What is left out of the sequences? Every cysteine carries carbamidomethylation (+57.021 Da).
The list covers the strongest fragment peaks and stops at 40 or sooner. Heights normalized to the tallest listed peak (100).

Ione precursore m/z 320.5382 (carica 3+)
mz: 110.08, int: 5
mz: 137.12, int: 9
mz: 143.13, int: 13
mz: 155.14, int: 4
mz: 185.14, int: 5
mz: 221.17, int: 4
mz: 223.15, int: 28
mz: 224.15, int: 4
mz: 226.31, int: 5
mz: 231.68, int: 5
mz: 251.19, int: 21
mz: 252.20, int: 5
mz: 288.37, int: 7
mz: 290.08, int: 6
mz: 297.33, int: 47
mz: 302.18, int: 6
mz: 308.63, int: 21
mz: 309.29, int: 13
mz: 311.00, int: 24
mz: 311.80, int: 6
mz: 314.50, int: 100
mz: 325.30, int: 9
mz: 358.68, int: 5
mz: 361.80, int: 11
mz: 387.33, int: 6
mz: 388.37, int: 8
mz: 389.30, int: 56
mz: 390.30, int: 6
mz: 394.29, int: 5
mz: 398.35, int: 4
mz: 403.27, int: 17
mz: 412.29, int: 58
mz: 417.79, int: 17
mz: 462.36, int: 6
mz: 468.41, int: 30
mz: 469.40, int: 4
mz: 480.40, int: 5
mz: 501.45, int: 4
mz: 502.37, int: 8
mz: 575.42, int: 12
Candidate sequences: {"K[Label:13C(6)15N(2)]TFIHVAK[Label:13C(6)15N(2)]": 0.99}
Modifications: a heavy SILAC label on K1 and a heavy SILAC label on K8; Monoisotopic mass: 958.5935 Da; Error: -0.7 ppm; Matched intensity: 44%; Backbone bonds with an ion: 7 of 7; Source protein: Glycerol-3-phosphate dehydrogenase [NAD(P)+] (gpsA, A6QH23); Order taken from the database: none
Peaks accounted for:
Imm-H	110.08
y(1)-H2O	137.12
y(1)	155.14
b(2)-NH3	221.17
y(2)	226.31
y(4)^2+	231.68
y(5)^2+	288.37
b(5)-H2O^2+	309.29
p-H2O^3+	314.50
y(3)	325.30
y(6)^2+	361.80
b(7)^2+ or y(7)-H2O^2+	403.27
y(7)^2+	412.29
y(4)	462.36
b(4)-H2O	480.40
y(5)	575.42

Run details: Sampled organism(s): Staphylococcus aureus subsp. aureus str. Newman. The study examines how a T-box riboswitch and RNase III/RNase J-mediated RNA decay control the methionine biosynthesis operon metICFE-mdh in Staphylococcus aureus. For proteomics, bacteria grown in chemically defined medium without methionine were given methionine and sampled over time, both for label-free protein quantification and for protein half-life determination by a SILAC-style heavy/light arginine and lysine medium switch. Protease used: trypsin. Which fragmentation method? CID. The fragment scans are low resolution (about ±0.5 m/z).